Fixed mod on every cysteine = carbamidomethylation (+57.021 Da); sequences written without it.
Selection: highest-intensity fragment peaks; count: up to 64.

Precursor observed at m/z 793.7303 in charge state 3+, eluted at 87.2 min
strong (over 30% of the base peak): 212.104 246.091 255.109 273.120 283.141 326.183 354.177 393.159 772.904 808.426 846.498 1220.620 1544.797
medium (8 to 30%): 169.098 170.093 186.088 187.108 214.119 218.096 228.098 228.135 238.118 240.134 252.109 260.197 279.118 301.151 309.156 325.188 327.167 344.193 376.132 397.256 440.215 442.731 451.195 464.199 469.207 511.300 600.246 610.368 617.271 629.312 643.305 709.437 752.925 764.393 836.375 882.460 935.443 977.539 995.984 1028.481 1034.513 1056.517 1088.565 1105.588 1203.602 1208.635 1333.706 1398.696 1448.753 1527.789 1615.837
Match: GGASVNMFAPNIDQMHVVNHLK 99%
Mass error: +2.8 ppm
Cleavages seen: 15 of 21
Protein's organism: Dicentrarchus labrax
Precursor neutral mass: 2378.169 Da
Order taken from the database: G1-A3, V5-M7, P10-N11, L21-K22
Identified fragments: 169.098 = int AP | 186.088 = b3 | 187.108 = int SV | 212.104 = int PN | 214.119 = int VN | 218.096 = int NM-CO | 228.135 = int NI | 246.091 = int NM | 252.109 = int NH | 255.109 = b4-H2O | 260.197 = y2 | 273.120 = b4 | 279.118 = int MF | 283.141 = int APN | 301.151 = int SVN | 325.188 = int PNI | 354.177 = b5-H2O | 393.159 = int NMF | 397.256 = y3 | 440.215 = int PNID | 464.199 = int NMFA | 469.207 = b6-NH3 | 511.300 = y4 | 600.246 = b7-NH3 | 610.368 = y5 | 617.271 = b7 | 709.437 = y6 | 764.393 = y13-NH3++ | 772.904 = y13++ | 808.426 = y14++ | 846.498 = y7 | 977.539 = y8 | 995.984 = y17-NH3++ | 1088.565 = y9-NH3 | 1105.588 = y9 | 1203.602 = y10-NH3 | 1220.620 = y10 | 1333.706 = y11 | 1527.789 = y13-NH3 | 1544.797 = y13 | 1615.837 = y14

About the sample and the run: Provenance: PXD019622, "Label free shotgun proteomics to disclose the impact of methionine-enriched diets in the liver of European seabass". Source species: Dicentrarchus labrax. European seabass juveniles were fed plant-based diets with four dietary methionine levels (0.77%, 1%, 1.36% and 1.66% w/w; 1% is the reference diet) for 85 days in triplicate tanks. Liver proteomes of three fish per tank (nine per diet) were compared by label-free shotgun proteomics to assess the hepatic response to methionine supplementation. The protease here was trypsin. Acquisition instrument: Q Exactive.